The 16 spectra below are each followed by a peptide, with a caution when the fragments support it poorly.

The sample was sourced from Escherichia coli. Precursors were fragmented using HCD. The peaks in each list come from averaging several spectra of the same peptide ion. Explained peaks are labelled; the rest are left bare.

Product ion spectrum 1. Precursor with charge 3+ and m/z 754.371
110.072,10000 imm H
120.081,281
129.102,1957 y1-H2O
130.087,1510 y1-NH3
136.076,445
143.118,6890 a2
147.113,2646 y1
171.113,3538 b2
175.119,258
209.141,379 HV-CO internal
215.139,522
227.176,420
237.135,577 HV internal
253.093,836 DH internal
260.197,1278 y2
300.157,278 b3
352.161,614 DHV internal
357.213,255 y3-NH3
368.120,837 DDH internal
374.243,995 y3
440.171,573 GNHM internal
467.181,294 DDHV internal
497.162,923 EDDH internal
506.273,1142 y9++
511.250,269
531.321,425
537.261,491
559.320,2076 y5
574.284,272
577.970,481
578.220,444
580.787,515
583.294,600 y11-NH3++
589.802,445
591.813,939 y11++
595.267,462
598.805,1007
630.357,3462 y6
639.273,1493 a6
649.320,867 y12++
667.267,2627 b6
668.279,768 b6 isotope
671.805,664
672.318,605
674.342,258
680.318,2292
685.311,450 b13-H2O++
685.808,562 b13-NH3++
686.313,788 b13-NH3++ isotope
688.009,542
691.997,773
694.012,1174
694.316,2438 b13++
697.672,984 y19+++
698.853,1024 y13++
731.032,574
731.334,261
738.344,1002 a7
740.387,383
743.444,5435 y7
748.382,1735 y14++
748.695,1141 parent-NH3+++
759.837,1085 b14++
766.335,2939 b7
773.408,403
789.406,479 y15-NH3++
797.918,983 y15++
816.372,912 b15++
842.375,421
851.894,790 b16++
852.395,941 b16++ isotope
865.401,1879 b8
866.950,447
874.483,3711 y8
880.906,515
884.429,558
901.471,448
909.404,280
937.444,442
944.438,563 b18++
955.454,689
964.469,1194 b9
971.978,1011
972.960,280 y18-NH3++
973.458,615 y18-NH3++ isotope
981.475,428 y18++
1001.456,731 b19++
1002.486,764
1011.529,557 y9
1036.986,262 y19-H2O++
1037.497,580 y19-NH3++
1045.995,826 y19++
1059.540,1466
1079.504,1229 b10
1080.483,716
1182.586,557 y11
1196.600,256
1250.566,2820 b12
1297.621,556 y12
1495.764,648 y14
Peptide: AVEDDHVVVDGNHMLAGQNLK (near certain)
PTMs: none | Theoretical neutral mass: 2260.0906 Da

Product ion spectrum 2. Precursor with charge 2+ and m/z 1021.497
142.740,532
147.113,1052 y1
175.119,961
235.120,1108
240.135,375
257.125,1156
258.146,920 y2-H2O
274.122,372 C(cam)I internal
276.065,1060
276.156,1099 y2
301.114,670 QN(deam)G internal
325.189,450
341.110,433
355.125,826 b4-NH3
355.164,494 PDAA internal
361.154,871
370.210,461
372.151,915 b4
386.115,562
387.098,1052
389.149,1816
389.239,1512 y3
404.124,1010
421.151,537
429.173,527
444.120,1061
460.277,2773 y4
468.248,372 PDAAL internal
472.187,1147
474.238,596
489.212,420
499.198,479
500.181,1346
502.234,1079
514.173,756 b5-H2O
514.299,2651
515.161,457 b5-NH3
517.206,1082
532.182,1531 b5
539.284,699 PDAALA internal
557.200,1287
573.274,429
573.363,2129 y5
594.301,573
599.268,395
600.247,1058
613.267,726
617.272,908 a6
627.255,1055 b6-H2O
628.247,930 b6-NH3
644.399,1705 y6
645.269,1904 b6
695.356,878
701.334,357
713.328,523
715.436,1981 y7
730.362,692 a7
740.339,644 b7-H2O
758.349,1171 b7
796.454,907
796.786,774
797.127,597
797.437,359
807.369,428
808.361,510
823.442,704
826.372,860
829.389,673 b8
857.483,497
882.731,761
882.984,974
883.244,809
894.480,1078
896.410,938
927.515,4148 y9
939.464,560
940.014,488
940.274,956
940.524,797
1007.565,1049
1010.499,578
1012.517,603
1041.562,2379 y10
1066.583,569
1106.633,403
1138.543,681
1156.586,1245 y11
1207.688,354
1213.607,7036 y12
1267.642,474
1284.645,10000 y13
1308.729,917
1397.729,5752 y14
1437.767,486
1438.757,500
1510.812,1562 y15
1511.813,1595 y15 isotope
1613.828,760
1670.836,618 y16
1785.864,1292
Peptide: AQN(deam)GC(cam)IIAGDNPDAALALEK (near certain)
PTMs: deamidation on N3 and carbamidomethylation on C5 | Theoretical neutral mass: 2040.9786 Da

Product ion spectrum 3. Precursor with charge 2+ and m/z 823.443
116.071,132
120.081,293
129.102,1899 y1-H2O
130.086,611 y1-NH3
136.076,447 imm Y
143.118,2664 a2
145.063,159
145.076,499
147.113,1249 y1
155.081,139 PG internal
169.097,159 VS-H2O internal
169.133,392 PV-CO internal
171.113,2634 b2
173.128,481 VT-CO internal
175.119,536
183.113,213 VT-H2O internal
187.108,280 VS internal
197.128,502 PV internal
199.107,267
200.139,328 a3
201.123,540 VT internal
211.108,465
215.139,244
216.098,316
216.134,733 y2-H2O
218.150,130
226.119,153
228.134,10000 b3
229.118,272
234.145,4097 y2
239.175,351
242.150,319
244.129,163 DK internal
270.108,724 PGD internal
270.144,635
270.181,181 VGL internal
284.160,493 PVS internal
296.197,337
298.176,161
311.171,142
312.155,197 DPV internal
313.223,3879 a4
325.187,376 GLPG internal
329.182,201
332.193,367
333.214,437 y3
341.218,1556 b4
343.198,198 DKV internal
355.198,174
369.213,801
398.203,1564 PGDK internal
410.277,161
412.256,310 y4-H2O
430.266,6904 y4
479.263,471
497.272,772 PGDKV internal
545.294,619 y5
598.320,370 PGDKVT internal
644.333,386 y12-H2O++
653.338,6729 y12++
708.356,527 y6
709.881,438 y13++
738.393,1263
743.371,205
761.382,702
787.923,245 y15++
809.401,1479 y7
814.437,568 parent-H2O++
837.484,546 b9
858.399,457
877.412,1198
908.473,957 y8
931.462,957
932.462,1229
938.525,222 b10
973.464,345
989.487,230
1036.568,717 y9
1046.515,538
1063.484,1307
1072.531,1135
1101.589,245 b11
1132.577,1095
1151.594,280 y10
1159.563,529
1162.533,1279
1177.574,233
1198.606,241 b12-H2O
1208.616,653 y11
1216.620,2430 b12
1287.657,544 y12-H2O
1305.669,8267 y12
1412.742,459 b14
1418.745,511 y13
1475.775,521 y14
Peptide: AVGLPGDKVTYDPVSK (near certain)
PTMs: none | Theoretical neutral mass: 1644.8723 Da

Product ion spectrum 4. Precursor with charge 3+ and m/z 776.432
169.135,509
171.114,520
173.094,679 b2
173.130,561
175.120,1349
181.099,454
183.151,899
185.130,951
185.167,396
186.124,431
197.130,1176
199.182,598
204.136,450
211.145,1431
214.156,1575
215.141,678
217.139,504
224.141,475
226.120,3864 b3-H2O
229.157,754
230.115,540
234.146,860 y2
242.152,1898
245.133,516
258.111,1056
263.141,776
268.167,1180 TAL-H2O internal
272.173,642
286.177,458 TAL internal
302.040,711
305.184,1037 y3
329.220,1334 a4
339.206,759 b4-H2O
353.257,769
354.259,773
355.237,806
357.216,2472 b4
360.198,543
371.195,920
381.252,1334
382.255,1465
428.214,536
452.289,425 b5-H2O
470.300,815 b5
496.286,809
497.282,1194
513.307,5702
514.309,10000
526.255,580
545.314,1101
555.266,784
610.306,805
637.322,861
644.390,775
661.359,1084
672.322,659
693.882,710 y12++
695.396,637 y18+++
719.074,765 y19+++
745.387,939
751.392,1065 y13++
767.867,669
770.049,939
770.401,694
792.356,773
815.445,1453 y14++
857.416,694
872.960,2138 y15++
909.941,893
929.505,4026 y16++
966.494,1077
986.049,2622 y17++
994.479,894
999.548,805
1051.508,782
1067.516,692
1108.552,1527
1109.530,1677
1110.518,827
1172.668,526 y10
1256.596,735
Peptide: ATALILDKDDVVQLREIEASK (near certain)
PTMs: none | Theoretical neutral mass: 2326.2744 Da

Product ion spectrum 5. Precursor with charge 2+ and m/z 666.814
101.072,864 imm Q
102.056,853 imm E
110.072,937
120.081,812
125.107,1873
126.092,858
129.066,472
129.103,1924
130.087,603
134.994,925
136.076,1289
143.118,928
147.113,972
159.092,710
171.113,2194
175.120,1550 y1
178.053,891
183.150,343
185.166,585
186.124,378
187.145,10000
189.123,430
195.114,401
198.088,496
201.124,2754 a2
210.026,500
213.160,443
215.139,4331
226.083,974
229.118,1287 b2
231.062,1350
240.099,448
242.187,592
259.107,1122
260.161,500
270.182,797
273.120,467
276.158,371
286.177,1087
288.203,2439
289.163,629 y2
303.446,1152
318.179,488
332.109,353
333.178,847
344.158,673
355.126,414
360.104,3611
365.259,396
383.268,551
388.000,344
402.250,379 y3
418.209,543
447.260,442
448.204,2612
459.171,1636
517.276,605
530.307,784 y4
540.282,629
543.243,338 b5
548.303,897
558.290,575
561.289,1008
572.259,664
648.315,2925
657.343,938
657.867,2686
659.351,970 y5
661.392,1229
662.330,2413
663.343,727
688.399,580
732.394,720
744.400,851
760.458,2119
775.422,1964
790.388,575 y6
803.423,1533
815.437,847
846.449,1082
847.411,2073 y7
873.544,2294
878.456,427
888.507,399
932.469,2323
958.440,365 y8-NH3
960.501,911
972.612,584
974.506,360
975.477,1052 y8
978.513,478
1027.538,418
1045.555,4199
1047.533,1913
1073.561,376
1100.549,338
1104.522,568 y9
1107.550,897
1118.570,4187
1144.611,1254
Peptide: DIEQGMEQINR (very likely)
PTMs: none | Theoretical neutral mass: 1331.6140 Da

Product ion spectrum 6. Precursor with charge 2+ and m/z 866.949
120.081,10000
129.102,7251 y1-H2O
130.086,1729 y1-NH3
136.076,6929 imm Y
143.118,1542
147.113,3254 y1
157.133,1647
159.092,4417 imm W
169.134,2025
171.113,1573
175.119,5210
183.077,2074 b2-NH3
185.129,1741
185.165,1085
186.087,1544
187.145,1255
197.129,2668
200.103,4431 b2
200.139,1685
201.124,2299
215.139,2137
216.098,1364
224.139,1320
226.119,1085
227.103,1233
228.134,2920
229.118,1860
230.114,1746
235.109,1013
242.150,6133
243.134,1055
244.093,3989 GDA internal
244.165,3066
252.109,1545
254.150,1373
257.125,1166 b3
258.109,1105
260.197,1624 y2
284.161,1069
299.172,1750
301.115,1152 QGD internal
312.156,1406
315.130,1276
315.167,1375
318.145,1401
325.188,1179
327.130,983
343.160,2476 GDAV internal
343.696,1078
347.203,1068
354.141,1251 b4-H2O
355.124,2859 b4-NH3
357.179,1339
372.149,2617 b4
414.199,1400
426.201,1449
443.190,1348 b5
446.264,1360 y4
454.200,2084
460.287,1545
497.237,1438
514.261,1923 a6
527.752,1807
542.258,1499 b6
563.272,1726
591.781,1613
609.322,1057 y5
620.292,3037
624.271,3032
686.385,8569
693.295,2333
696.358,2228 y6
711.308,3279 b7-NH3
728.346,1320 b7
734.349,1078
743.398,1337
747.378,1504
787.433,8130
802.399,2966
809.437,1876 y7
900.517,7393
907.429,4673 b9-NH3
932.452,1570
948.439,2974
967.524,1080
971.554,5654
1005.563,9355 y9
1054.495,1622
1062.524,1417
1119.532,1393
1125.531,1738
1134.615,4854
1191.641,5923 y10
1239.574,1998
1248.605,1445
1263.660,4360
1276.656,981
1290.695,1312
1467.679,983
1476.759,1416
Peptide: AQGDAVWPVLSYADIK (near certain)
PTMs: none | Theoretical neutral mass: 1731.8832 Da

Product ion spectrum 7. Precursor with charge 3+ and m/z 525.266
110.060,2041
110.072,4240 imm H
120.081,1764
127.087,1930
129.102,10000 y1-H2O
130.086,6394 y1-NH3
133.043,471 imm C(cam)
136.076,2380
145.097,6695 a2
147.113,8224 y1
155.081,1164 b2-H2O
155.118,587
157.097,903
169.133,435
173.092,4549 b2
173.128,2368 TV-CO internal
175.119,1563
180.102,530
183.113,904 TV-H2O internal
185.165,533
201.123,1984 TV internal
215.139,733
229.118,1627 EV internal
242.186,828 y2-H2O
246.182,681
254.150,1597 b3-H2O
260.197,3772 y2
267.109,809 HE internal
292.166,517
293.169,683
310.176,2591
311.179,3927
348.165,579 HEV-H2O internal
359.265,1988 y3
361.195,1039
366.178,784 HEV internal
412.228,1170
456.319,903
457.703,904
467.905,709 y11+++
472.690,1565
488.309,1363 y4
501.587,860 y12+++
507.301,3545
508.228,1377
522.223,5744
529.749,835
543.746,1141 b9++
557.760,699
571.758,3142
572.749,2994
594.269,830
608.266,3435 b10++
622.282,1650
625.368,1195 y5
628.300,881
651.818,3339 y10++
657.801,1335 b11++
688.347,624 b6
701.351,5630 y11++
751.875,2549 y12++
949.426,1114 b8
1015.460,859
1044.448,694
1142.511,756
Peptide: ATVMRETC(cam)HEVLK (near certain)
PTMs: carbamidomethylation on C8 | Theoretical neutral mass: 1572.7752 Da

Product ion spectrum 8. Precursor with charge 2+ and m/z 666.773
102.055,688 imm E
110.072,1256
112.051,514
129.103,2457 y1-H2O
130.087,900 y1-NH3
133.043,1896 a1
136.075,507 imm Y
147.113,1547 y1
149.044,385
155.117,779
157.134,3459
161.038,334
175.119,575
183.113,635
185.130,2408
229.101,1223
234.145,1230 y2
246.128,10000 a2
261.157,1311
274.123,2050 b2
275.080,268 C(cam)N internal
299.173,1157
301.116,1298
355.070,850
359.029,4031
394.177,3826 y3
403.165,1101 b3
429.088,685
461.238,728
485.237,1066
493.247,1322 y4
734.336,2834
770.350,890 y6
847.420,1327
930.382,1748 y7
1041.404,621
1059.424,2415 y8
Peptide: C(cam)LEC(cam)NYVC(cam)SK (near certain)
PTMs: carbamidomethylation on C1, carbamidomethylation on C4 and carbamidomethylation on C8 | Theoretical neutral mass: 1331.5308 Da

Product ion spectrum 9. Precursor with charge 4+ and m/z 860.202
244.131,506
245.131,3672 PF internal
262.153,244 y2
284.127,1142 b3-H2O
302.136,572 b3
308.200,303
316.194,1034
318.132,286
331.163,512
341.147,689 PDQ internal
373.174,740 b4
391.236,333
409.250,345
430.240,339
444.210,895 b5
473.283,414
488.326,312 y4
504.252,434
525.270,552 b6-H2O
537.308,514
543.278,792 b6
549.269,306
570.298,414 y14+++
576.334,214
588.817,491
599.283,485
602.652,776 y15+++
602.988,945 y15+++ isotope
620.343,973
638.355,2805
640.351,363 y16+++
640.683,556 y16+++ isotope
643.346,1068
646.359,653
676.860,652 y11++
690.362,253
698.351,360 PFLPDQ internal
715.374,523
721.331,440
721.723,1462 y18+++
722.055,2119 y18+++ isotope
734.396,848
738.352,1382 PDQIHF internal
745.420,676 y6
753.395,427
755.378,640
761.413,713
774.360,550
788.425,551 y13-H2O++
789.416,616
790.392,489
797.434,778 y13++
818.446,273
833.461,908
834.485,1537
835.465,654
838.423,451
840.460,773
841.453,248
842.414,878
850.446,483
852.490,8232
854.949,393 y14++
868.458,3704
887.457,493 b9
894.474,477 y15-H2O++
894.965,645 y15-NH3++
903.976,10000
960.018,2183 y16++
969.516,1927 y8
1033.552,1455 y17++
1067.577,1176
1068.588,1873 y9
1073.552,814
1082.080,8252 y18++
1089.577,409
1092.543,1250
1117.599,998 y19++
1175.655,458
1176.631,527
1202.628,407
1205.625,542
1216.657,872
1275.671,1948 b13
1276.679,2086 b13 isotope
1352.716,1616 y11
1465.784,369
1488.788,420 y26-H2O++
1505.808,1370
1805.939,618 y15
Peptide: ATEAAVSKEFGLAPFLPDQIHFVHSQELLSR (near certain)
PTMs: none | Theoretical neutral mass: 3436.7779 Da

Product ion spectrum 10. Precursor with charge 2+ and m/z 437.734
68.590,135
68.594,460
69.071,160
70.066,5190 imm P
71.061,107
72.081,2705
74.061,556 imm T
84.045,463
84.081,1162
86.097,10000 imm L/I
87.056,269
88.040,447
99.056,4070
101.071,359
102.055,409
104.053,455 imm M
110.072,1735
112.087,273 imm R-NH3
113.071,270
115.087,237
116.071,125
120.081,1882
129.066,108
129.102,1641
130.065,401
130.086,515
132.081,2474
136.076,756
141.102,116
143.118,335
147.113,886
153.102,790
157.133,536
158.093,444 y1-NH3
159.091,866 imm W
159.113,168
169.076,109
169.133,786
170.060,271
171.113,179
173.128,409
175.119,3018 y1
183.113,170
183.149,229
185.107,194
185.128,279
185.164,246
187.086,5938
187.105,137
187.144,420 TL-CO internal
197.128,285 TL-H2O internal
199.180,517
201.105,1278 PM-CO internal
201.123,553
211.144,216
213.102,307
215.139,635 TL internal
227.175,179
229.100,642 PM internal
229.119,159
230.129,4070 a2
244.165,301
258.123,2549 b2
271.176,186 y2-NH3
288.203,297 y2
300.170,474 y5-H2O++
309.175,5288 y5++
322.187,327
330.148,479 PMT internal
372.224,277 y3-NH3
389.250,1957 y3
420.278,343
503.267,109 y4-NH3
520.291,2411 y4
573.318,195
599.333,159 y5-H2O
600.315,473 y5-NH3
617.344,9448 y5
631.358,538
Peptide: AWPMTLR (near certain)
PTMs: none | Theoretical neutral mass: 873.4531 Da

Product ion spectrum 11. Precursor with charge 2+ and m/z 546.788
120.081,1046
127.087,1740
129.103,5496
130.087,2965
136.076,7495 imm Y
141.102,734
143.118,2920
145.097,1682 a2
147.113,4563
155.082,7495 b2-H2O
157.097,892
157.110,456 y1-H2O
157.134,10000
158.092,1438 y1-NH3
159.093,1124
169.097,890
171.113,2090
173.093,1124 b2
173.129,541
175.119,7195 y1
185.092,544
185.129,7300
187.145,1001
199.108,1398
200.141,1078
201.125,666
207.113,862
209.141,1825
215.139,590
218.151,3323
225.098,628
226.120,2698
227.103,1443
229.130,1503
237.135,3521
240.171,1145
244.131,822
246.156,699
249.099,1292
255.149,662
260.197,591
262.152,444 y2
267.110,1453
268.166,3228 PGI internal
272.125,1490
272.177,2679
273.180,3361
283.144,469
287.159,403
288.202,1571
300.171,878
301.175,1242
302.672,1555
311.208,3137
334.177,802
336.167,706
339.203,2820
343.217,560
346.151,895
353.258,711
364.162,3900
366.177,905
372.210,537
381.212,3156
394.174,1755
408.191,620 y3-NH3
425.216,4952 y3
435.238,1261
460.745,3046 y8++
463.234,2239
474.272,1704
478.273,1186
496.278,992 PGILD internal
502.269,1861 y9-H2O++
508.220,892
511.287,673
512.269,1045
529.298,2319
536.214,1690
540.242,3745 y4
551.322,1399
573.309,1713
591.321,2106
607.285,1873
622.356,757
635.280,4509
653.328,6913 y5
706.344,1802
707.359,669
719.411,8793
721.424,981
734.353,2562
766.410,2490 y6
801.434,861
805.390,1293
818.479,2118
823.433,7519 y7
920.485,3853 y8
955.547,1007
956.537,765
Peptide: ATPGILDYSR (near certain)
PTMs: none | Theoretical neutral mass: 1091.5611 Da

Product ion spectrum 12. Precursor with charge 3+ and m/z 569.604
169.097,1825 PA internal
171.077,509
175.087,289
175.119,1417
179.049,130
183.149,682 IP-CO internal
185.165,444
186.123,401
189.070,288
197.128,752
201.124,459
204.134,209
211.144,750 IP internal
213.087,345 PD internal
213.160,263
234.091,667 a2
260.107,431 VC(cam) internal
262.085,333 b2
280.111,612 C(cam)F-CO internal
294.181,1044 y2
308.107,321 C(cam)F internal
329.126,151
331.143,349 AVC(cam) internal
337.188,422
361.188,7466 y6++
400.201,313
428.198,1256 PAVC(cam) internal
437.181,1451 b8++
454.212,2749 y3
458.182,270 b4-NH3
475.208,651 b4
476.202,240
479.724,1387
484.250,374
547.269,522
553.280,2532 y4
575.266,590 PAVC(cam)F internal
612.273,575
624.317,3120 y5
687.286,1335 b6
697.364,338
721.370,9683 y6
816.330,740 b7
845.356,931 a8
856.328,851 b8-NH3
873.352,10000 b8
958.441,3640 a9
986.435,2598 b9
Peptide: C(cam)TGRPDEGIPAVC(cam)FK (near certain)
PTMs: carbamidomethylation on C1 and carbamidomethylation on C13 | Theoretical neutral mass: 1705.7916 Da

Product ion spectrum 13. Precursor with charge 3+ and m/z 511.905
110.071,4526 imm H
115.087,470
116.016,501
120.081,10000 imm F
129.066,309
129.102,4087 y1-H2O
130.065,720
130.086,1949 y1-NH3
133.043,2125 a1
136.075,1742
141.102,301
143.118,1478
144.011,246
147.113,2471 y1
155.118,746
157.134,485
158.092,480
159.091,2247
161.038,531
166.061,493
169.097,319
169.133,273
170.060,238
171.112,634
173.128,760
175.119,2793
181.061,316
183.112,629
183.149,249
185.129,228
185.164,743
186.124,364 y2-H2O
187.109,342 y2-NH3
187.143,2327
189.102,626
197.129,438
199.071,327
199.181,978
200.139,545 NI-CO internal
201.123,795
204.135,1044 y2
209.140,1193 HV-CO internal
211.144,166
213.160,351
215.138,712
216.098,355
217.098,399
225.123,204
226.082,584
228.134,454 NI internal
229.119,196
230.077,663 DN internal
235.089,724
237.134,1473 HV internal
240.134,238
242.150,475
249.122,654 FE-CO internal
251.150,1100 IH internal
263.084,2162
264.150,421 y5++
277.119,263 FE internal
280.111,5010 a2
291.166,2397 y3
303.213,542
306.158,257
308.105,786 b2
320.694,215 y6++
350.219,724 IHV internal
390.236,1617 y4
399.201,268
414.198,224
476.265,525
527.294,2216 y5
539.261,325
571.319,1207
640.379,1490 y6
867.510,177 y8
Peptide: C(cam)FEN(deam)DNIIHVSGK (likely); C(cam)FENDN(deam)IIHVSGK (long shot)

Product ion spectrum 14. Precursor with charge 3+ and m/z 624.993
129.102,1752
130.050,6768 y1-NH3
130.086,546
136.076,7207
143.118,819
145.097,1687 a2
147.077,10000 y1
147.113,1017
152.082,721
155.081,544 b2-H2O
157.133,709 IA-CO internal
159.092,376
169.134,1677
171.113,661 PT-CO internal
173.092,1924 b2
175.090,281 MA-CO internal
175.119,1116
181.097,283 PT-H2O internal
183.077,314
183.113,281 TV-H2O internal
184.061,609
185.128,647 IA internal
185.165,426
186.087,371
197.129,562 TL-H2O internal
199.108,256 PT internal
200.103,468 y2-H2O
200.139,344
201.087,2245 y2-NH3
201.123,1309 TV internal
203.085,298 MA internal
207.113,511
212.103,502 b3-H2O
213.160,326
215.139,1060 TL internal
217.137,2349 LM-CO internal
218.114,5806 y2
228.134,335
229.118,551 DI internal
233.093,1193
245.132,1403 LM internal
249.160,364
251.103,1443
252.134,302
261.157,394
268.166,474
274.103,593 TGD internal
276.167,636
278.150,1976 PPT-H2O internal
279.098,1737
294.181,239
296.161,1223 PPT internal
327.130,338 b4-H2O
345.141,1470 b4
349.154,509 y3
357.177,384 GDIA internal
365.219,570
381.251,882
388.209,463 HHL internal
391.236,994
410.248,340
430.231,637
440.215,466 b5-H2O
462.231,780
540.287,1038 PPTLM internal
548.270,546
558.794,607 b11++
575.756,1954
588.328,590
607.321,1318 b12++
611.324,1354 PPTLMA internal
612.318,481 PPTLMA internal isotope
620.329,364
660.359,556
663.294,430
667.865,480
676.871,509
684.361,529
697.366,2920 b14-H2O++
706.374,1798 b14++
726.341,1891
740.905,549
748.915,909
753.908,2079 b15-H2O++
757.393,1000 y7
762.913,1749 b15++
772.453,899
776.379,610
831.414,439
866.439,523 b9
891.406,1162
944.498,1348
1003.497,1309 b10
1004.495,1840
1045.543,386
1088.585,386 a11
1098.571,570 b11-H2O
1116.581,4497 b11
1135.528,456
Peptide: ATGDIATVHHLPPTLMAQ (near certain)
PTMs: none | Theoretical neutral mass: 1871.9564 Da

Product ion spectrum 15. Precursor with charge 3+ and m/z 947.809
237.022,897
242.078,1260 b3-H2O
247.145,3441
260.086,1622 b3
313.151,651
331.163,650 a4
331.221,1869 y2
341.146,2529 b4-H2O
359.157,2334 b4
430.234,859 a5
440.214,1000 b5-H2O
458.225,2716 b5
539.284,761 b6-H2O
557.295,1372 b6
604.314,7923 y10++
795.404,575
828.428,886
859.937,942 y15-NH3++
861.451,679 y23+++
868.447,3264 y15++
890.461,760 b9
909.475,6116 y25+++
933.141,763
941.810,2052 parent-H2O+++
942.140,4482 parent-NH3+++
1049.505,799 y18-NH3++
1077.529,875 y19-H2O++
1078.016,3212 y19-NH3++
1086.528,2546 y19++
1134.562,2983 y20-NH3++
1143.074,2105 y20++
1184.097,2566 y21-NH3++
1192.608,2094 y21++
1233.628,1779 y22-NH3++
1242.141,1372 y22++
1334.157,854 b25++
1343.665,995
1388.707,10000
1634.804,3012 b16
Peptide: DGSVVVLGYTDRIGSDAYNQALSERR (very likely)
PTMs: none | Theoretical neutral mass: 2840.4053 Da

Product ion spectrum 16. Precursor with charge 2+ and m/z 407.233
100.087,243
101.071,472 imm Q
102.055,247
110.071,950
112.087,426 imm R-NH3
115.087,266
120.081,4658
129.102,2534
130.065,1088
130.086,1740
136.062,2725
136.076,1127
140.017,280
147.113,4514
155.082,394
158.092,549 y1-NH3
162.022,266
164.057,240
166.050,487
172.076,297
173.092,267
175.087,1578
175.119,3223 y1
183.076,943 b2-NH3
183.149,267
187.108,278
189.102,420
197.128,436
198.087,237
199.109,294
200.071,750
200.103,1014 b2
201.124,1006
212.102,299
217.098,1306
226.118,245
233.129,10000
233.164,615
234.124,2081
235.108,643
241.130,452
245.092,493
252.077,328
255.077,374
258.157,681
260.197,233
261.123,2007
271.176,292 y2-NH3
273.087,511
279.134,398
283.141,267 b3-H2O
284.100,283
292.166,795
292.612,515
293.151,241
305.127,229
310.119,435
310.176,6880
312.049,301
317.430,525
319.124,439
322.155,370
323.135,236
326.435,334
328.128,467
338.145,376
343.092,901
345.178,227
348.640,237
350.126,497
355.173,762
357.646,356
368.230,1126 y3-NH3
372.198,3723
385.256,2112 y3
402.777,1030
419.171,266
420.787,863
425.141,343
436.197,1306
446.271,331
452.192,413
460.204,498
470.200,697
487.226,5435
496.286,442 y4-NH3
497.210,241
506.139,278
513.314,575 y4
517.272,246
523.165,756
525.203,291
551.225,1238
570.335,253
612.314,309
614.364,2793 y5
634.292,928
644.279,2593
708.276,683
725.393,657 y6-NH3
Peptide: AQTQPLR (very likely)
PTMs: none | Theoretical neutral mass: 812.4505 Da